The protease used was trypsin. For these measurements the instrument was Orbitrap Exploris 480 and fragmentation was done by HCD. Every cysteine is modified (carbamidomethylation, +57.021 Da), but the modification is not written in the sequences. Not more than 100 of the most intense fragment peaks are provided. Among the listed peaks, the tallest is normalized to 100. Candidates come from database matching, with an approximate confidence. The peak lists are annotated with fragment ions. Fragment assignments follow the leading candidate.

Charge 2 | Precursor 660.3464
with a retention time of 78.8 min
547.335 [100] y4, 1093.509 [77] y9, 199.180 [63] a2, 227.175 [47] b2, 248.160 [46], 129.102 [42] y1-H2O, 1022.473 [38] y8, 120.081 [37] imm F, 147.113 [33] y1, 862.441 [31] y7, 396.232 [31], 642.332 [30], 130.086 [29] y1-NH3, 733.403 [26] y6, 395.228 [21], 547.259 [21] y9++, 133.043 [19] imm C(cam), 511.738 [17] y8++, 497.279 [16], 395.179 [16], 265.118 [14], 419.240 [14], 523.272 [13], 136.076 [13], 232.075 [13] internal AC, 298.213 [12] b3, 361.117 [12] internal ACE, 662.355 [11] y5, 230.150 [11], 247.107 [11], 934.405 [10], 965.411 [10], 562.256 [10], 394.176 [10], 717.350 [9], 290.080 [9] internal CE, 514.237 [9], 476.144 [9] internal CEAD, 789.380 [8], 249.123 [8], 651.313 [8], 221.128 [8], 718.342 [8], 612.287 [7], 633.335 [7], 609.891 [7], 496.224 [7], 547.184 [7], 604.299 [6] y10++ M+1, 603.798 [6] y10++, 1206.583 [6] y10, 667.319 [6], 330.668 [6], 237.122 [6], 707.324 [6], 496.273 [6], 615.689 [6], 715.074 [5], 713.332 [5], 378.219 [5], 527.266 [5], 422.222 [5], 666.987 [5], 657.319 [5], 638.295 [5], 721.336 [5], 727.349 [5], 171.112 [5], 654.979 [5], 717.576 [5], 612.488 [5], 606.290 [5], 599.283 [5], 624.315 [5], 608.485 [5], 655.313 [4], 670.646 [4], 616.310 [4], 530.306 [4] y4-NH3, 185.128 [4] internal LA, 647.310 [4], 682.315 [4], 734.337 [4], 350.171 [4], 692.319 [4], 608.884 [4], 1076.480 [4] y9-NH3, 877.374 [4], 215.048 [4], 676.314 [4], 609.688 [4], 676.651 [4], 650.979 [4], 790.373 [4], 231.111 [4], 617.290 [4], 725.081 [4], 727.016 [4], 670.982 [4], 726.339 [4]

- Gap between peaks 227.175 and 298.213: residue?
  The gap is 71.038, which matches alanine (A), residue mass 71.037.

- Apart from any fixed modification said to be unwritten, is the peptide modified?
  No.

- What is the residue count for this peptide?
  11 residues in total.

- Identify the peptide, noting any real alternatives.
  LLACEADPFRK
Match confidence: highly likely, 90%
Alternatives: n/a

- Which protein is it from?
  Ankyrin repeat domain-containing protein 17 isoform X1 (LOC113496677, A0A7E5VUF2), residues 645 to 655.